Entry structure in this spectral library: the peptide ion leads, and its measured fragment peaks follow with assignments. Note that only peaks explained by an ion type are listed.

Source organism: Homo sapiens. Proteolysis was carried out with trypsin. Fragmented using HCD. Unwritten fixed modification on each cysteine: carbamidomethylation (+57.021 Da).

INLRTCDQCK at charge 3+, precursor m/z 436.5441
```text
101.07(10) [Imm-Q]
129.10(36) [y1-H2O]
130.09(19) [y1-NH3]
133.04(14) [Imm-C(cam)]
147.11(32) [y1]
200.14(12) [a2]
211.11(7) [b2-NH3]
228.13(12) [b2]
307.14(24) [y2]
384.24(6) [int(NLR)]
417.19(12) [y3-H2O]
418.18(20) [y3-NH3]
484.21(7) [y7^2+]
540.75(44) [y8^2+]
550.23(7) [y4]
589.26(33) [y9-NH3^2+]
597.77(100) [y9^2+]
811.31(10) [y6]
```
P(correct): 99%

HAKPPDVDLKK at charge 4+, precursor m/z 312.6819
```text
110.07(36) [Imm-H]
129.10(55) [y1-H2O]
130.09(15) [y1-NH3]
147.11(22) [y1]
181.11(12) [a2]
194.65(100) [y3^2+]
209.10(37) [b2]
213.09(8) [int(PD)]
217.63(5) [b4^2+]
257.20(11) [y2-H2O]
258.18(12) [y2-NH3]
275.21(41) [y2]
310.14(10) [int(PPD)]
314.66(6) [b6-H2O^2+]
323.67(32) [b6^2+]
337.20(8) [b3]
373.20(9) [b7^2+]
388.29(5) [y3]
407.74(8) [y7^2+]
427.18(8) [int(PDVD)]
430.72(51) [b8^2+]
503.32(5) [y4]
524.23(25) [int(PPDVD)]
628.32(5) [b6-H2O]
717.41(6) [y6]
```
P(correct): 99%